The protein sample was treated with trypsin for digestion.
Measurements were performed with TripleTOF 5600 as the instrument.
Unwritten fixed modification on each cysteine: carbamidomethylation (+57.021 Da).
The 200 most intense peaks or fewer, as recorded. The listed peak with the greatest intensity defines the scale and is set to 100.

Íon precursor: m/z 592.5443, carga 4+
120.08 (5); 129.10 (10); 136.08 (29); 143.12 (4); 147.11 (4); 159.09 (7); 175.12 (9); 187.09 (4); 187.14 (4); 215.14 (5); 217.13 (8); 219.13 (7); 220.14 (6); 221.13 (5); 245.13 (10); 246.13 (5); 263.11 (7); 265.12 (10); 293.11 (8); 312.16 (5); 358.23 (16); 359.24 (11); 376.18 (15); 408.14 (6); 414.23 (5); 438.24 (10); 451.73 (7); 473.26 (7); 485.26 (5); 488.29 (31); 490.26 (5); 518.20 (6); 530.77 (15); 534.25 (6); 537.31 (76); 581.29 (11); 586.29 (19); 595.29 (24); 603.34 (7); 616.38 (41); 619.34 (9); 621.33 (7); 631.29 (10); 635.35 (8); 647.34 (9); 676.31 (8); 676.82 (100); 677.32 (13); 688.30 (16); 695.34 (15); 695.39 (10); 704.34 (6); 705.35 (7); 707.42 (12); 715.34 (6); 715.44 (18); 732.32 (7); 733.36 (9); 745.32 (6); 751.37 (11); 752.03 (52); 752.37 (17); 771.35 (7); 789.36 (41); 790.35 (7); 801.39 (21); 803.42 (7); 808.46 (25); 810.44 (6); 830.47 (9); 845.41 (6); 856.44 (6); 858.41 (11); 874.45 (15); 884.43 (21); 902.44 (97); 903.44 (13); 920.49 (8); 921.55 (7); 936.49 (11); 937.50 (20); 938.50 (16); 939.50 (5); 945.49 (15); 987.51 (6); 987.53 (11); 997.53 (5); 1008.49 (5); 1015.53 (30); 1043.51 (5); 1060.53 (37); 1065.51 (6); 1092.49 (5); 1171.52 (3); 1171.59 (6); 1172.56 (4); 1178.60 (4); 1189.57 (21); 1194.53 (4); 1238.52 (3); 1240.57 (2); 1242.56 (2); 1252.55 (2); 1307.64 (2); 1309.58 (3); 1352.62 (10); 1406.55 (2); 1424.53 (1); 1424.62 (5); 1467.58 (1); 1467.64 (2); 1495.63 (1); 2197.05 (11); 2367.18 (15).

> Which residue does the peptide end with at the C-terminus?
Arginine, R.

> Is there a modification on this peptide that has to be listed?
No modifications to list.

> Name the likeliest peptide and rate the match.
1. LGLMRDDTIYEDDDVKEAIR	99%

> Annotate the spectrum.
y1+: 175.12
y3+: 359.24
y4+: 488.29
y5+: 616.38
y6+: 715.44
y6++: 358.23
y7+: 830.47
y8+: 945.49
y8++: 473.26
y9+: 1060.53
y9++: 530.77
y10+: 1189.57
y10++: 595.29
y11+: 1352.62
y11++: 676.82
y12++: 733.36
y17+++: 695.34
y18+: 2197.05
y19+++: 752.03
b7+: 801.39
b8+: 902.44
b8++: 451.73
b9+: 1015.53
b10+: 1178.60
b11+: 1307.64
y9-NH3+: 1043.51
y10-NH3+: 1172.56
y10-H2O++: 586.29
b8-H2O+: 884.43
b9-H2O+: 997.53
b10-NH3++: 581.29
a2+: 143.12
a8+: 874.45
a9+: 987.53
TI-CO internal: 187.14
TI internal: 215.14
YED internal: 408.14
MRDD internal: 518.20
Y immonium: 136.08
y11++ 13C: 677.32
y19+++ 13C: 752.37
b8+ 13C: 903.44

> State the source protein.
Cytochrome b-c1 complex subunit 7 (UQCRB, A0A4X1U2M7), residues 30 to 49.